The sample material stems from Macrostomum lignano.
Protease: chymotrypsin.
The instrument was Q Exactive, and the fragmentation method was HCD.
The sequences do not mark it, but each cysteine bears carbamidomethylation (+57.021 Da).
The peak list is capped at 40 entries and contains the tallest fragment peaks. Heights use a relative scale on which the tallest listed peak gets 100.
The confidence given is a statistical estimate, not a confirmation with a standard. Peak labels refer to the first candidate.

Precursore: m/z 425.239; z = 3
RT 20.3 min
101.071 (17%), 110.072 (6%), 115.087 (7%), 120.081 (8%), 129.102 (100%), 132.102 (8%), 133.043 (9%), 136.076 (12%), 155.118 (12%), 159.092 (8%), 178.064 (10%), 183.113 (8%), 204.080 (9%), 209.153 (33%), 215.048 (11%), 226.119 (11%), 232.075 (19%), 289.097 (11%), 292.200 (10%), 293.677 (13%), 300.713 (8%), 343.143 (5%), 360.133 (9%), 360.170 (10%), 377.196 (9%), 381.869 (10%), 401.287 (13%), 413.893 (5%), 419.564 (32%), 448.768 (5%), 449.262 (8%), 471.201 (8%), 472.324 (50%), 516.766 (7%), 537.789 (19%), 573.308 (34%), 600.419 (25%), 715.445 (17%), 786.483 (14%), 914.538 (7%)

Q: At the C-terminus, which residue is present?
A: L/I = leucine or isoleucine.

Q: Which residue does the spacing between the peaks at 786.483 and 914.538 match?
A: The gap comes to 128.055. The residue that fits is glutamine (Q), residue mass 128.059.

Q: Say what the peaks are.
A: 132.102 is y1, 401.287 is y3, 472.324 is y4, 600.419 is y5, 300.713 is y5 2+, 715.445 is y6, 786.483 is y7, 914.538 is y8, 537.789 is y9 2+, 573.308 is y10 2+, 360.170 is b3, 292.200 is y5-NH3 2+, 448.768 is y8-H2O 2+, 449.262 is y8-NH3 2+, 183.113 is b2-NH3, 343.143 is b3-NH3, 471.201 is b4-NH3, 419.564 is parent-NH3 3+, 204.080 is int. AC-CO, 232.075 is int. AC, 289.097 is int. CQ, 360.133 is int. ACQ, 101.071 is imm. Q, 133.043 is imm. C(cam)

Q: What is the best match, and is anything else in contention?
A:
* KACQADKARLL, secure

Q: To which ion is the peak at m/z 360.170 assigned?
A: The peak at m/z 360.170 is assigned to b3, which represents the first 3 residues (KAC), charge 1+.